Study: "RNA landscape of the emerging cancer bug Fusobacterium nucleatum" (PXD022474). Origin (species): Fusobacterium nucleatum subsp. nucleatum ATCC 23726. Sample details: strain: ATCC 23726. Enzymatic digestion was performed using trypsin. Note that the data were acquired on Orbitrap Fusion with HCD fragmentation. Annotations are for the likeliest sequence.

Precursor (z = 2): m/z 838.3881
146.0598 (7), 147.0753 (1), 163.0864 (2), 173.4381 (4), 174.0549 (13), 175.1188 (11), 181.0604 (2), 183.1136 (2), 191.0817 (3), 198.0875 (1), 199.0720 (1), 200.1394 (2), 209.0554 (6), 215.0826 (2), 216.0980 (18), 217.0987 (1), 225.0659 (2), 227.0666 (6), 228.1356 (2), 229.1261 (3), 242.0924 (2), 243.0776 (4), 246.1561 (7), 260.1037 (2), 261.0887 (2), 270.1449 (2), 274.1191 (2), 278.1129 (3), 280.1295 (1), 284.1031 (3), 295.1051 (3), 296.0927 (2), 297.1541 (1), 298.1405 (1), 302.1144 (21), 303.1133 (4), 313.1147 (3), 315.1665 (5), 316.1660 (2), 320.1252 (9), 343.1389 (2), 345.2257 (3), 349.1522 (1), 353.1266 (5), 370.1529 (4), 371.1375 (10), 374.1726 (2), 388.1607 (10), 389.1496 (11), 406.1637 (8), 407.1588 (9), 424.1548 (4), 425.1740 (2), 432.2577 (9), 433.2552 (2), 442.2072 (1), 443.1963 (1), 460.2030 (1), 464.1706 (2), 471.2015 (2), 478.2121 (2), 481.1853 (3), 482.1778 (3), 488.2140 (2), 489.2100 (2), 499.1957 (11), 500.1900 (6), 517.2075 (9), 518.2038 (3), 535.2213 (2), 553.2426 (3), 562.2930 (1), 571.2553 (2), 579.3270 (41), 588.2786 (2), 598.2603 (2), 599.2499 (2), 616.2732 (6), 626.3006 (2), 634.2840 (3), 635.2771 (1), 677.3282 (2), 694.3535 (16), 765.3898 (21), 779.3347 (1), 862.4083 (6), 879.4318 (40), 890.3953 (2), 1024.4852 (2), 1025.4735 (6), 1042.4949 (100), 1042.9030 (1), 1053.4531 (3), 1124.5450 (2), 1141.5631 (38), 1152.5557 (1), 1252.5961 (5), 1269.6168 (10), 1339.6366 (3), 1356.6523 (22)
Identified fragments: {"175.1188": "y1 +R", "246.1561": "y2 +A", "345.2257": "y3 +V", "432.2577": "y4 +S", "579.3270": "y5 +F", "694.3535": "y6 +D", "765.3898": "y7 +A", "879.4318": "y8 +N", "1042.4949": "y9 +Y", "1141.5631": "y10 +V", "1269.6168": "y11 +Q", "1356.6523": "y12 +S", "320.1252": "b2 +EW[+3.9949]", "407.1588": "b3 +S", "535.2213": "b4 +Q", "634.2840": "b5 +V", "229.1261": "y2-NH3", "562.2930": "y5-NH3", "677.3282": "y6-NH3", "862.4083": "y8-NH3", "1024.4852": "y9-H2O", "1025.4735": "y9-NH3", "1124.5450": "y10-NH3", "1252.5961": "y11-NH3", "1339.6366": "y12-NH3", "302.1144": "b2-H2O", "389.1496": "b3-H2O", "517.2075": "b4-H2O", "616.2732": "b5-H2O", "779.3347": "b6-H2O", "198.0875": "int. SQ-H2O", "200.1394": "int. QV-CO", "216.0980": "int. SQ", "228.1356": "int. QV", "260.1037": "int. W[+3.9949]S-H2O", "278.1129": "int. W[+3.9949]S", "297.1541": "int. SQV-H2O", "315.1665": "int. SQV", "349.1522": "int. YNA", "217.0987": "int. SQ isotope"}
Top hit: EW[+3.9949]SQVYNADFSVAR, probable
Modified residues: oxidation to kynurenine on W2
Molecular formula: C74H106N20O25
Calculated monoisotopic mass: 1674.7638 Da
Error: -1.3 ppm
Matched intensity: 70%
Bonds covered: 12 of 13
Organism: Fusobacterium nucleatum
Observed mass: 1674.762 Da